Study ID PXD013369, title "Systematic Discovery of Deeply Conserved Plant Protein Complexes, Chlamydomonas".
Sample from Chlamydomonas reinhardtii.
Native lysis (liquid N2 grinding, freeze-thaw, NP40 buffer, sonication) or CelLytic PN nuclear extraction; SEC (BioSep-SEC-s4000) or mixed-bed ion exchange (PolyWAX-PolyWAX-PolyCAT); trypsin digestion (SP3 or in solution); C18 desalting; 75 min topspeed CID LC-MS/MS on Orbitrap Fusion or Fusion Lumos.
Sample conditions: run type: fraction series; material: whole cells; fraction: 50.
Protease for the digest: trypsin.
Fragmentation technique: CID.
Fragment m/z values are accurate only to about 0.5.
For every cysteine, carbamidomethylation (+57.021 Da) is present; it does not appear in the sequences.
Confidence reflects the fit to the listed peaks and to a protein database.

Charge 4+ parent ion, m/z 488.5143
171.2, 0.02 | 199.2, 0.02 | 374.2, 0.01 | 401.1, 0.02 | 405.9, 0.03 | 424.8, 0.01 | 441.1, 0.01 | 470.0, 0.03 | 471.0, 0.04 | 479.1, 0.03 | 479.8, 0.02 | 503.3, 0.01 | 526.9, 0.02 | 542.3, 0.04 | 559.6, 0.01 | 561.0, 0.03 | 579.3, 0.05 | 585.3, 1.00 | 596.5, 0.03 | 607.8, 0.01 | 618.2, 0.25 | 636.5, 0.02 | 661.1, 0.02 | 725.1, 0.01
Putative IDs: {"VVERPVGPSAAEQEAQRK": "99%"}
Modified residues: none; Error: -0.1 ppm; Share of listed intensity explained: 79%; Backbone bonds with an ion: 5 of 17; Protein match: Uncharacterized protein (CHLRE_06g278255v5, A0A2K3DPC8); Residues the ladder does not order: R4-G7, P8-Q13, E14-K18
Interpreted peaks: a2 at 171.2; b2 at 199.2; y11^3 at 405.9; y15^3 at 542.3; y16^3 at 585.3; y17^3 at 618.2; b13^2 at 661.1